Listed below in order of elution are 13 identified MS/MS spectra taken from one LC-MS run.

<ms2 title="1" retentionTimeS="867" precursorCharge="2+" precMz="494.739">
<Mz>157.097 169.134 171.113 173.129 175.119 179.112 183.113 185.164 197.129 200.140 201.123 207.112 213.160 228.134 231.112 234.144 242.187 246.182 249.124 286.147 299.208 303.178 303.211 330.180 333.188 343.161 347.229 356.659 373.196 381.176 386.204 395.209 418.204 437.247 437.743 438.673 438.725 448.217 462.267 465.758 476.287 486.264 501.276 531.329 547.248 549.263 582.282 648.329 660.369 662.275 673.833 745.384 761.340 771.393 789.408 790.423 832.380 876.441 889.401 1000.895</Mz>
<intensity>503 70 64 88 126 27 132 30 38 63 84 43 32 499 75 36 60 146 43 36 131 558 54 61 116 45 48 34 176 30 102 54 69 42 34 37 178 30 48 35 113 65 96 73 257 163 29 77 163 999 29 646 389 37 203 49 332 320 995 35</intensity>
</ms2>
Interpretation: VGAVDEDQR
ID confidence: almost certain
Formula: C39H65N13O17
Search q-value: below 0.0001
Identified fragments:
175.119,y1 +R
303.178,y2 +Q
418.204,y3 +D
547.248,y4 +E
662.275,y5 +D
761.340,y6 +V
381.176,y6²⁺
832.380,y7 +A
889.401,y8 +G
157.097,b2 +VG
228.134,b3 +A
200.140,a3
171.113,AV internal
343.161,GAVD internal
Probably co-isolated: LSEEEVKR (2+, m/z 495.27): b2 201.123, y4 531.329, y5 660.369, y6 789.408, y7 876.441

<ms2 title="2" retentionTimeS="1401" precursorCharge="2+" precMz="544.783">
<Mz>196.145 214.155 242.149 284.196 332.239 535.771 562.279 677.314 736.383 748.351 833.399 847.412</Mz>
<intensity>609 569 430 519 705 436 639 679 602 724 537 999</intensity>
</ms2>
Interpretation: QIVADGEGATK
ID confidence: highly likely
Formula: C45H77N13O18
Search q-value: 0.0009
Identified fragments:
562.279,y6
677.314,y7 +D
748.351,y8 +A
847.412,y9 +V
242.149,b2 +QI
214.155,a2
535.771,p-H2O²⁺
284.196,IVA internal

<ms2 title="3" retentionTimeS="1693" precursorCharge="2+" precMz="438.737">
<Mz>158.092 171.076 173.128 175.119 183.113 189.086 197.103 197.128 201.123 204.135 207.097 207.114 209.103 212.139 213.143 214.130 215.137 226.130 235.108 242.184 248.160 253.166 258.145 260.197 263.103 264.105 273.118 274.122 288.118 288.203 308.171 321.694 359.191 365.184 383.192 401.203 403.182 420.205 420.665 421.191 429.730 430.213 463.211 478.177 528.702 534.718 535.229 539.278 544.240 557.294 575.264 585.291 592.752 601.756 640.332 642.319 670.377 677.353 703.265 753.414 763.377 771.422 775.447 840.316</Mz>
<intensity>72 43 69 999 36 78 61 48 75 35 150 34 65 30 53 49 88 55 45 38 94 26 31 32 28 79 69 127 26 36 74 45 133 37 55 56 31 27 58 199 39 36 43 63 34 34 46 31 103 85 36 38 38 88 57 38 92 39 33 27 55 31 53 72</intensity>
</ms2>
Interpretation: LKEEGLTS
ID confidence: highly likely
Formula: C37H65N9O15
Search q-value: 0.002
Identified fragments:
207.097,y2 +TS
763.377,y7
242.184,b2 +LK
557.294,b5 +EEG
670.377,b6 +L
771.422,b7 +T
189.086,y2-H2O
359.191,y4-H2O
539.278,b5-H2O
753.414,b7-H2O
429.730,p-H2O²⁺

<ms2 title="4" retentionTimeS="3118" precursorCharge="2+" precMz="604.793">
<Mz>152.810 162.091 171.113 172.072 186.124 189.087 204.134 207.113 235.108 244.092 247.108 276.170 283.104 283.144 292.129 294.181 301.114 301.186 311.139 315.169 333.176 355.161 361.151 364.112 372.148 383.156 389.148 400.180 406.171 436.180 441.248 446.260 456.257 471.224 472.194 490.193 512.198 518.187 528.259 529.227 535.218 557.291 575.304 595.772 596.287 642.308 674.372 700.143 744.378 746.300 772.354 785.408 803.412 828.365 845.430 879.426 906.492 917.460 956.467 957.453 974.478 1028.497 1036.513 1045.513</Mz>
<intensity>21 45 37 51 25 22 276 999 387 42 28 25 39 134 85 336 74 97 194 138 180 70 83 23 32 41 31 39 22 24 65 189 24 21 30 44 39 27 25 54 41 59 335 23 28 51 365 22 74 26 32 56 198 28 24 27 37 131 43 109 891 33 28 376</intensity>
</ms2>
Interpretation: YAGNEVEIEGK
ID confidence: almost certain
Formula: C52H81N13O20
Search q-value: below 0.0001
Identified fragments:
204.134,y2 +GK
333.176,y3 +E
446.260,y4 +I
575.304,y5 +E
674.372,y6 +V
803.412,y7 +E
917.460,y8 +N
974.478,y9 +G
1045.513,y10 +A
235.108,b2 +YA
292.129,b3 +G
406.171,b4 +N
535.218,b5 +E
186.124,y2-H2O
315.169,y3-H2O
557.291,y5-H2O
785.408,y7-H2O
956.467,y9-H2O
957.453,y9-NH3
1028.497,y10-NH3
389.148,b4-NH3
518.187,b5-NH3
746.300,b7-NH3
207.113,a2
172.072,GN internal
244.092,NE internal
283.104,GNE-H2O internal
301.114,GNE internal
372.148,AGNE internal
400.180,GNEV internal

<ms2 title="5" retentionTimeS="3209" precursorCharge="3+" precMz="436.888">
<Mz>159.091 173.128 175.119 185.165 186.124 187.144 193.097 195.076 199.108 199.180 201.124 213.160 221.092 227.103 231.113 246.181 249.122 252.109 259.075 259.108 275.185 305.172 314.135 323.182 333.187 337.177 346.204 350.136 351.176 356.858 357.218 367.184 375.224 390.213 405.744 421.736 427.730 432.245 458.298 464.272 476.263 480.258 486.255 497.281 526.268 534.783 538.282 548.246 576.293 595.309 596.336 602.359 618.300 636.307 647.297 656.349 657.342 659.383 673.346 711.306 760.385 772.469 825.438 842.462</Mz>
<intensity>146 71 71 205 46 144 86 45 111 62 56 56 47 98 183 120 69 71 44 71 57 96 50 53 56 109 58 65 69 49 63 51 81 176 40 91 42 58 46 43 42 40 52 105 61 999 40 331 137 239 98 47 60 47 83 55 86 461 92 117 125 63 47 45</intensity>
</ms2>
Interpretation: GKHPESPWGWK
ID confidence: almost certain
Formula: C62H85N17O15
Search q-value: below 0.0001
Identified fragments:
333.187,y2 +WK
390.213,y3 +G
576.293,y4 +W
673.346,y5 +P
337.177,y5²⁺
760.385,y6 +S
186.124,b2 +GK
323.182,b3 +H
636.307,b6 +PES
367.184,b7²⁺ +P
305.172,b3-H2O
618.300,b6-H2O
159.091,imm(W)

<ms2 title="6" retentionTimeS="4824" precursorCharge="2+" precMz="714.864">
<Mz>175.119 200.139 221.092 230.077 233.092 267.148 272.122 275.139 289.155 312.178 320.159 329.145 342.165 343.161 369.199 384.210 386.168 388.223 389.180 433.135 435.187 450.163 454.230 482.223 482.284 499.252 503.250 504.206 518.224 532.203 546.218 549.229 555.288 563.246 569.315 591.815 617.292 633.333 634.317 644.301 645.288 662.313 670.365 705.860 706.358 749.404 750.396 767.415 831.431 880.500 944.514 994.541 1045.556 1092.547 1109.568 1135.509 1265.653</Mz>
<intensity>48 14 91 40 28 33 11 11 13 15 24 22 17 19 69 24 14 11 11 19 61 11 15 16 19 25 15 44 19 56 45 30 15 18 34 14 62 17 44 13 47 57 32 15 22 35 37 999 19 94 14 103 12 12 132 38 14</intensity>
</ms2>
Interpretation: YGVDNLPTSIGHR
ID confidence: almost certain
Formula: C62H97N19O20
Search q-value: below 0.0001
Identified fragments:
175.119,y1 +R
312.178,y2 +H
369.199,y3 +G
482.284,y4 +I
569.315,y5 +S
670.365,y6 +T
767.415,y7 +P
384.210,y7²⁺
880.500,y8 +L
994.541,y9 +N
1109.568,y10 +D
555.288,y10²⁺
1265.653,y12 +GV
633.333,y12²⁺
221.092,b2 +YG
320.159,b3 +V
435.187,b4 +D
549.229,b5 +N
662.313,b6 +L
749.404,y7-H2O
1092.547,y10-NH3
532.203,b5-NH3
644.301,b6-H2O
645.288,b6-NH3
634.317,a6
705.860,p-H2O²⁺
706.358,p-NH3²⁺
230.077,DN internal
272.122,GVD internal
329.145,VDN internal
343.161,DNL internal
386.168,GVDN internal

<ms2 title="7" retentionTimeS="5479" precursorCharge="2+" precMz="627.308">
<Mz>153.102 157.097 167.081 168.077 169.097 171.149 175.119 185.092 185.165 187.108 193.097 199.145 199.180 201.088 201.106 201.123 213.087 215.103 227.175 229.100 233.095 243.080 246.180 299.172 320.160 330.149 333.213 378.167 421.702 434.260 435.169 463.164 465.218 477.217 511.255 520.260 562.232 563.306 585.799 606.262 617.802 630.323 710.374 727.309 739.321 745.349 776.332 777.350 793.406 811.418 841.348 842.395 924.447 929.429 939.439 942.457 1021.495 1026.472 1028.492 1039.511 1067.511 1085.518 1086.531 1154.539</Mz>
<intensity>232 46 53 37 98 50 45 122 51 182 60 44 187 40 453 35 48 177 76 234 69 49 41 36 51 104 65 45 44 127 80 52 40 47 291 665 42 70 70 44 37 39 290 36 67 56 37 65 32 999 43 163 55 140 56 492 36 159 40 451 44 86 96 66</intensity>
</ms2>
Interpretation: VDPMTFETSVK
ID confidence: almost certain
Formula: C55H88N12O19S
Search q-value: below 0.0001
Identified fragments:
246.180,y2 +VK
333.213,y3 +S
434.260,y4 +T
563.306,y5 +E
710.374,y6 +F
811.418,y7 +T
942.457,y8 +M
1039.511,y9 +P
520.260,y9²⁺
1154.539,y10 +D
215.103,b2 +VD
793.406,y7-H2O
924.447,y8-H2O
1021.495,y9-H2O
511.255,y9-H2O²⁺
187.108,a2
185.092,DP-CO internal
201.106,PM-CO internal
213.087,DP internal
229.100,PM internal
233.095,MT internal
330.149,PMT internal
378.167,TFE internal
477.217,PMTF internal
606.262,PMTFE internal
Probably co-isolated: EMGYVVIGVSPDSTASHK (3+, m/z 626.31): y6 630.323, y7 745.349, y8 842.395, y9 929.429, y11 1085.518

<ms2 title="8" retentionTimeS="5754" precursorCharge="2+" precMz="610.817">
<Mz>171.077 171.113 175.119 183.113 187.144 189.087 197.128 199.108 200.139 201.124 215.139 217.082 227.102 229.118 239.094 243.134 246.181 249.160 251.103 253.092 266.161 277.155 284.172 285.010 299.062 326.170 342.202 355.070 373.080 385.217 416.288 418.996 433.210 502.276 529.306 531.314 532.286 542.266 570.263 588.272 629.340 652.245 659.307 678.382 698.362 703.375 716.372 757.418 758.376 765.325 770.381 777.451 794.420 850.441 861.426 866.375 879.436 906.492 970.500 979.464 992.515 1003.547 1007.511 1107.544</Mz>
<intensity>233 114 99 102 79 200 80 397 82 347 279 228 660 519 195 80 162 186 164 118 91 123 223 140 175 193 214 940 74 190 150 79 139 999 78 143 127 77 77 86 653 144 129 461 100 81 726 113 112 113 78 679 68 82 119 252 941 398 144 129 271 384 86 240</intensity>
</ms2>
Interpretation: LDIYSPFTHK
ID confidence: almost certain
Formula: C58H85N13O16
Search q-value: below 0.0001
Identified fragments:
284.172,y2 +HK
385.217,y3 +T
532.286,y4 +F
629.340,y5 +P
716.372,y6 +S
879.436,y7 +Y
992.515,y8 +I
1107.544,y9 +D
229.118,b2 +LD
342.202,b3 +I
266.161,y2-H2O
698.362,y6-H2O
861.426,y7-H2O
201.124,a2
433.210,SPFT internal

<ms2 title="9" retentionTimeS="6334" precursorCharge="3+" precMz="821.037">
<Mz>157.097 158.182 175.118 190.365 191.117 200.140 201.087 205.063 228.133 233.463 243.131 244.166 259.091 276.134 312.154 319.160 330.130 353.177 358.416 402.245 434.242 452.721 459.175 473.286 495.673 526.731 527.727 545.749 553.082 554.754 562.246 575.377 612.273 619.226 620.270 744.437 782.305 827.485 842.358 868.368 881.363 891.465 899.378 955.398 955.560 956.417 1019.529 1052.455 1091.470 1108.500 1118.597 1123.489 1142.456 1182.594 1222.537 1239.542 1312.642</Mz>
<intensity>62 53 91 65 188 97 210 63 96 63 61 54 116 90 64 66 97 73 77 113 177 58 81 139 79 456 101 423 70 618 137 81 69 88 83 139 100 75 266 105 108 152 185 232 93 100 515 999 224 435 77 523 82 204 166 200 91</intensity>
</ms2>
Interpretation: QVVSHAENGADMVAPSGMMDGMVK
ID confidence: highly likely
Formula: C100H165N29O35S4
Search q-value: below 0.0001
Identified fragments:
434.242,y4
868.368,y8
955.398,y9 +S
1052.455,y10 +P
526.731,y10²⁺
1123.489,y11 +A
562.246,y11²⁺
228.133,b2 +QV
1108.500,b11
554.754,b11²⁺
1239.542,b12 +M
620.270,b12²⁺
452.721,b9-H2O²⁺
1091.470,b11-NH3
545.749,b11-H2O²⁺
200.140,a2
201.087,AE internal

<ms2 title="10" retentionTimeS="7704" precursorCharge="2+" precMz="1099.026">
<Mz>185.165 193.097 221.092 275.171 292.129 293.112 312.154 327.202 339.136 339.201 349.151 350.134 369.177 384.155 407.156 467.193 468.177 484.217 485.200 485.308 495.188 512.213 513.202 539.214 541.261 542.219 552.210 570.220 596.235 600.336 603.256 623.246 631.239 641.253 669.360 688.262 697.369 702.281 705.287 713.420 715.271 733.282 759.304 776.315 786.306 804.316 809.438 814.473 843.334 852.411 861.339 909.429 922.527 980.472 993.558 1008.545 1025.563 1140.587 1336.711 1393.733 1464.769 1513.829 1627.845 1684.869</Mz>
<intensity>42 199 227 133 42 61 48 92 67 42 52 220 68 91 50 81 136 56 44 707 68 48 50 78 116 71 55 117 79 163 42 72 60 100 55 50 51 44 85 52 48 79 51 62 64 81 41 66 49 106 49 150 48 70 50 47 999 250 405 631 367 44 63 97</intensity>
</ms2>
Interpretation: GYEYGYAGPVDPNTLDPIGAK
ID confidence: almost certain
Formula: C100H145N23O33
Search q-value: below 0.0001
Identified fragments:
275.171,y3 +GAK
485.308,y5 +PI
600.336,y6 +D
713.420,y7 +L
814.473,y8 +T
1025.563,y10 +PN
1140.587,y11 +D
1336.711,y13 +PV
1393.733,y14 +G
697.369,y14²⁺
1464.769,y15 +A
1627.845,y16 +Y
1684.869,y17 +G
221.092,b2 +GY
350.134,b3 +E
513.202,b4 +Y
570.220,b5 +G
733.282,b6 +Y
804.316,b7 +A
861.339,b8 +G
1008.545,y10-NH3
980.472,y19-NH3²⁺
495.188,b4-H2O
552.210,b5-H2O
715.271,b6-H2O
786.306,b7-H2O
843.334,b8-H2O
193.097,a2
485.200,a4
705.287,a6
292.129,GYA internal
293.112,YE internal
312.154,PVD internal
339.201,PIGA internal
349.151,GYAG internal
369.177,GPVD internal
384.155,YGY internal
541.261,PNTLD internal

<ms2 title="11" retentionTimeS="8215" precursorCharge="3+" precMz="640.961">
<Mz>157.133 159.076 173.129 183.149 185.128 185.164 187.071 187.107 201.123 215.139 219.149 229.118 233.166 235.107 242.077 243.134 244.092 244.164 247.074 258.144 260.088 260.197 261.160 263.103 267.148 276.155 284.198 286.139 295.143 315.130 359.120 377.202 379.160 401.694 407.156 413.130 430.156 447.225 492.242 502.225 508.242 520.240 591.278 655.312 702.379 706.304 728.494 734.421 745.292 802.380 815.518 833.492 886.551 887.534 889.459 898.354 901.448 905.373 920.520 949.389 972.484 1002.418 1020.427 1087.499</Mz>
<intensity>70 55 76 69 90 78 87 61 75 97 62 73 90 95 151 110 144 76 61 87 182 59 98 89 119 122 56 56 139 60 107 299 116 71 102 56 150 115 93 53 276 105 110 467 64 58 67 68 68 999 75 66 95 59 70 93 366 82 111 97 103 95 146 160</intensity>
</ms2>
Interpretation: GSDFLADQDAVFFMTEK
ID confidence: almost certain
Formula: C86H125N19O29S
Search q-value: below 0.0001
Identified fragments:
276.155,y2 +EK
377.202,y3 +T
508.242,y4 +M
655.312,y5 +F
802.380,y6 +F
401.694,y6²⁺
901.448,y7 +V
972.484,y8 +A
260.088,b3 +GSD
407.156,b4 +F
520.240,b5 +L
591.278,b6 +A
706.304,b7 +D
949.389,b9 +QD
1020.427,b10 +A
258.144,y2-H2O
242.077,b3-H2O
502.225,b5-H2O
1002.418,b10-H2O
379.160,a4
492.242,a5
157.133,LA-CO internal
159.076,AD-CO internal
185.128,LA internal
187.071,AD internal
233.166,FL-CO internal
235.107,DF-CO internal
244.092,DQ internal
261.160,FL internal
263.103,DF internal
267.148,FF-CO internal
286.139,DAV internal
295.143,FF internal
315.130,ADQ internal
359.120,DQD internal
430.156,ADQD internal
447.225,DFLA internal

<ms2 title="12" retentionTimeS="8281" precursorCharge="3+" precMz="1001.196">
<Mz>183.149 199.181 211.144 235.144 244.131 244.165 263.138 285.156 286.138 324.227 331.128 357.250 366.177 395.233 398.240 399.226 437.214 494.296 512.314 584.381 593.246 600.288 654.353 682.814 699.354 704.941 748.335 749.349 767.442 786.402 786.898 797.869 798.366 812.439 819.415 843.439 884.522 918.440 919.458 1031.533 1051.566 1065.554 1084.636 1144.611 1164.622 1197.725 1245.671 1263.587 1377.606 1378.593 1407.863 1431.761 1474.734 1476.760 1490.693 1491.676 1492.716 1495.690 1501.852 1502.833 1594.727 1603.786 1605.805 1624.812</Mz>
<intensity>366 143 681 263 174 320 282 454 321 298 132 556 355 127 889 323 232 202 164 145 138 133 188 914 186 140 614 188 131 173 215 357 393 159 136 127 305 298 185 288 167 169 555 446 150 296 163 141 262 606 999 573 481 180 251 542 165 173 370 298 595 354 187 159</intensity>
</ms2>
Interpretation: DIHAYVIGGHGDEMVPLISISNVGGIPLK
ID confidence: highly likely
Formula: C135H217N35O40S
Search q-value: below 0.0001
Identified fragments:
357.250,y3 +PLK
584.381,y6 +GGI
884.522,y9 +SNV
1084.636,y11 +SI
1197.725,y12 +I
1407.863,y14 +PL
366.177,b3 +DIH
437.214,b4 +A
600.288,b5 +Y
699.354,b6 +V
812.439,b7 +I
682.814,b13²⁺
1495.690,b14 +M
748.335,b14²⁺
1594.727,b15 +V
797.869,b15²⁺
324.227,PLI internal
798.366,b15²⁺ M+1

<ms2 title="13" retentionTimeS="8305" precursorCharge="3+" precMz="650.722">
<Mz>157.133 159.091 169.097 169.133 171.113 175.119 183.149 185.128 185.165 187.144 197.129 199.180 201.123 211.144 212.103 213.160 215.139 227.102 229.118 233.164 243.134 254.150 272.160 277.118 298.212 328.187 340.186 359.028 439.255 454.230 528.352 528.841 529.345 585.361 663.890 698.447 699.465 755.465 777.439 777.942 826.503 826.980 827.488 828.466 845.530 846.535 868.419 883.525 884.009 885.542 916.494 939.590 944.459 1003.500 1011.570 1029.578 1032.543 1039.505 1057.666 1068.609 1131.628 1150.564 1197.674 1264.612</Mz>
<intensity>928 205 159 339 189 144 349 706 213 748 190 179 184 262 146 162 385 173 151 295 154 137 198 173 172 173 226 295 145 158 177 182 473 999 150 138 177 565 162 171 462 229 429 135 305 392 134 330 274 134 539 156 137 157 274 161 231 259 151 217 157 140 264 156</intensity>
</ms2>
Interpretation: AIIVDLKEELAGIPELVK
ID confidence: almost certain
Formula: C90H156N20O27
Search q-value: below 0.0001
Identified fragments:
585.361,y5
698.447,y6 +I
755.465,y7 +G
826.503,y8 +A
939.590,y9 +L
1197.674,y11 +EE
777.439,y14²⁺ +DLK
826.980,y15²⁺ +V
883.525,y16²⁺ +I
185.128,b2 +AI
298.212,b3 +I
1011.570,b9
157.133,a2
328.187,IVD internal
340.186,IPE internal
439.255,PELV internal
777.942,y14²⁺ M+1
827.488,y15²⁺ M+1

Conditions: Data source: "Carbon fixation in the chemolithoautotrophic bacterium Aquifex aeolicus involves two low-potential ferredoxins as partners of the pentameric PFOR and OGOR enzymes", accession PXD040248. The sample is from Aquifex aeolicus. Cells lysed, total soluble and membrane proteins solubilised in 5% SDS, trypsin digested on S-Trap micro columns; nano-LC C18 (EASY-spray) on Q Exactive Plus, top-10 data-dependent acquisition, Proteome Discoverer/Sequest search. Recorded for this sample: strain: VF5; material: cells; medium: SME mineral medium with thiosulfate under H2/CO2; time: late exponential phase; extract: total protein extract (5% SDS), S-Trap digestion. The proteins were cleaved with trypsin. Fragmentation mode: HCD.